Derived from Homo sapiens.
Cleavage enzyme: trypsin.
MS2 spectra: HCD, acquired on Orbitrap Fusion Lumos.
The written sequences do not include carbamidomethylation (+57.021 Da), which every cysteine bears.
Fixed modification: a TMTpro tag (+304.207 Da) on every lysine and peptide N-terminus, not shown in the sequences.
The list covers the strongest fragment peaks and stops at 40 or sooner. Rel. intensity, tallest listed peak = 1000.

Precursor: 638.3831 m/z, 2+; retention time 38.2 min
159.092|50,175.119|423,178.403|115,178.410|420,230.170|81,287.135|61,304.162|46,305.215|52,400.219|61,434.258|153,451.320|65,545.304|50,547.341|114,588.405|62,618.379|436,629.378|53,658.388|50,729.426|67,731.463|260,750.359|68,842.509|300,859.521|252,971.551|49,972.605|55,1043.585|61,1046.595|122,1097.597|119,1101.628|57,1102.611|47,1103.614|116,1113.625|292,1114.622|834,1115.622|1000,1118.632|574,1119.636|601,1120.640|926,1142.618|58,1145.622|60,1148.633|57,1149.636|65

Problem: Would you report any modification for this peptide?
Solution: Negative.

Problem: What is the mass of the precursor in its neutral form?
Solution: Computed: 1274.752 Da. Method: (m/z − 1.00728) × 2.

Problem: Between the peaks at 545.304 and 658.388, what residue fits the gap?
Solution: Subtraction gives 113.084, which matches the residue mass of leucine or isoleucine (L/I) (113.084).

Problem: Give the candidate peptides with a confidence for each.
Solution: ELAIQIER [near certain]

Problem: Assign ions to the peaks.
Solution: y1 175.119, y2-NH3 287.135, y2 304.162, intact tag 305.215, y3-NH3 400.219, b1 434.258, y4 545.304, b2 547.341, b3 618.379, parent-H2O(2+) 629.378, y5 658.388, y6 729.426, b4 731.463, y7 842.509, b5 859.521, b6 972.605